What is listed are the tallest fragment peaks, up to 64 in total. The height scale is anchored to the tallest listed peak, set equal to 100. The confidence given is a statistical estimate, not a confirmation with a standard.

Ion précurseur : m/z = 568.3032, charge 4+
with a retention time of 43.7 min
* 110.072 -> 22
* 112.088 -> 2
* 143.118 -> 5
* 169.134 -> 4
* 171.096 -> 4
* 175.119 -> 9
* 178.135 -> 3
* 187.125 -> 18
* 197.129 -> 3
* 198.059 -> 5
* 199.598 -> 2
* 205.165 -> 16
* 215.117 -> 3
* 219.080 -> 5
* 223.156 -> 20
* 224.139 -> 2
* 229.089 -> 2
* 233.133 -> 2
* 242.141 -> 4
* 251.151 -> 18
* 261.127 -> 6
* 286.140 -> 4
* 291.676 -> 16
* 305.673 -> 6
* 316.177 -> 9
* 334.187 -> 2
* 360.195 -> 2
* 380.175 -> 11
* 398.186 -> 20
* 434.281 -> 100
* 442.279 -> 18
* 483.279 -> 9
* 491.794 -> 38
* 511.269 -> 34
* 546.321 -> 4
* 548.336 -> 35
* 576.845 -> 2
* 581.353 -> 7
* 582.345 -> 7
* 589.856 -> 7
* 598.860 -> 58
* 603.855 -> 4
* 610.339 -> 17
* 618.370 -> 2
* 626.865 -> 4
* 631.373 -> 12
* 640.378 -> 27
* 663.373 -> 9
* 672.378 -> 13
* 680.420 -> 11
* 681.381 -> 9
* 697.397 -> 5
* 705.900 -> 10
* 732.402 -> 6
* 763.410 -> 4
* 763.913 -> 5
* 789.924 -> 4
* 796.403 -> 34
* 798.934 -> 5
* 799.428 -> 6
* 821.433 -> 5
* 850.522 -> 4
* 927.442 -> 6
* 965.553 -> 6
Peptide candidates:
1) HIM[+15.9949]LVADMM[+15.9949]TLDGIVRPIGR - 98%
Modifications: oxidation on M3 and oxidation on M9 | Elemental formula: C97H168N28O28S3 | Theoretical neutral mass: 2269.1745 Da | Precursor error: +4.0 ppm | From protein: DNA-directed RNA polymerase subunit Rpo1C (rpo1C, Q8U0M5) | Neutral mass: 2269.184 Da | Stretches of unproven order: H1-I2, G13-R16, P17-G19
Peak identities: y1 = 175.12; y4 = 442.28; y8++ = 434.28; y9++ = 491.79; y10++ = 548.34; y11++ = 598.86; y12++ = 672.38; b2 = 251.15; b3 = 398.19; b3++ = 199.60; b4 = 511.27; b5 = 610.34; b5++ = 305.67; b6 = 681.38; b7 = 796.40; b8 = 927.44; y2-NH3 = 215.12; y5-NH3 = 581.35; y6-NH3 = 680.42; y8-NH3 = 850.52; y9-NH3 = 965.55; y9-NH3++ = 483.28; y11-H2O++ = 589.86; y12-CH4SO++ = 640.38; b3-CH4SO = 334.19; b3-H2O = 380.18; b7-CH4SO = 732.40; a2 = 223.16; a5 = 582.35; int IM[+15.9949]-CO = 233.13; int IM[+15.9949] = 261.13; int VAD = 286.14; int M[+15.9949]LV = 360.20; immonium H = 110.07; immonium R-NH3 = 112.09

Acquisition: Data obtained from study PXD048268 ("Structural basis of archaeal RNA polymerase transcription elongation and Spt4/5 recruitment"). organism=Pyrococcus furiosus. Sample details: material: His-tag affinity eluate from cell lysate; genotype: His-tagged rpoD (RNA polymerase subunit D); treatment: pulldown bait: His-tagged RNA polymerase; time: 12 hours growth; medium: half-strength SME with yeast extract, peptone, pyruvate; setting: 95 °C, anaerobic. Proteolysis: trypsin. Source instrument: Q Exactive HF.